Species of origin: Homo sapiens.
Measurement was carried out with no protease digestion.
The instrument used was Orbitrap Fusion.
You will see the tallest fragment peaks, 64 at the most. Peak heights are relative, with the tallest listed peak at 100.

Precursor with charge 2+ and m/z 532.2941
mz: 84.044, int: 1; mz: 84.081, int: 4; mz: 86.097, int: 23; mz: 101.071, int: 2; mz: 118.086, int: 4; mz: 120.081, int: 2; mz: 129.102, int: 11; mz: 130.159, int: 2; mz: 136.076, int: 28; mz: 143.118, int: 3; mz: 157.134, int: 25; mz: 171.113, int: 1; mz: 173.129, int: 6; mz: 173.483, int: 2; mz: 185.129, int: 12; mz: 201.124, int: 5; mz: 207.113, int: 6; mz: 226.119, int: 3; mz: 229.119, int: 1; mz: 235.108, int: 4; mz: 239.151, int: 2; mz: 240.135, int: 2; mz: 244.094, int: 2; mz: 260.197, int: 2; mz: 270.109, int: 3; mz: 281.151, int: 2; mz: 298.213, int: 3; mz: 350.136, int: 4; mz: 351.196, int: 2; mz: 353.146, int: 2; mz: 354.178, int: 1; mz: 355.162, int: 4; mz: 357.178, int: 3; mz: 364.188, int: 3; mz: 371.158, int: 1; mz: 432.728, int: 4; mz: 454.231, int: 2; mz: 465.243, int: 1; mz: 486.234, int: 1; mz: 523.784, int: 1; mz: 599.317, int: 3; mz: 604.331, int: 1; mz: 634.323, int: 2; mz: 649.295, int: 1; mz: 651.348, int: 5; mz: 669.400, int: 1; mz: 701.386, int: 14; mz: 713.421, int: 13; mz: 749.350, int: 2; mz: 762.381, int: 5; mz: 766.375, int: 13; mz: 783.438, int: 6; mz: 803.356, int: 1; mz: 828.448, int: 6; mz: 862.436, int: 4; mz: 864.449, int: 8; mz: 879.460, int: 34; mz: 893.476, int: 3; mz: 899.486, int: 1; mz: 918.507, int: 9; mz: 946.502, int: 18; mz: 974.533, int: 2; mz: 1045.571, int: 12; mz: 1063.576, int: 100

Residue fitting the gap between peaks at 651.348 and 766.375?
The residue matching the gap of 115.027 is aspartate (D), residue mass 115.027.

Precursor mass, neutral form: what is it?
Applying (m/z − 1.00728) × 2 yields 1062.574 Da.

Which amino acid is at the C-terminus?
It is valine (V).

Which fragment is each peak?
- y1 +V, 118.086
- y2 +Y, 281.151
- y5 +QKN, 651.348
- y6 +D, 766.375
- y7 +L, 879.460
- b2 +AI, 185.129
- b3 +L, 298.213
- b6 +DQK, 669.400
- b7 +N, 783.438
- b8 +Y, 946.502
- y5-NH3, 634.323
- y6-NH3, 749.350
- y7-NH3, 862.436
- y8-H2O, 974.533
- b8-NH3++, 465.243
- a2, 157.134
- a8, 918.507
- parent-NH3++, 523.784
- parent, 1063.576
- int(LD), 229.119
- int(DQ), 244.094
- int(LDQ), 357.178
- int(DQKN), 486.234
- imm(Q-NH3), 84.044
- imm(K-NH3), 84.081
- imm(L/I), 86.097
- imm(Q), 101.071
- imm(Y), 136.076

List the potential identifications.
AILDQKNYV, probability 99%
Likely also present: SLYPGDTIKA (2+), giving b2 201.124, b3 364.188, y6 604.331, y7 701.386, y8 864.449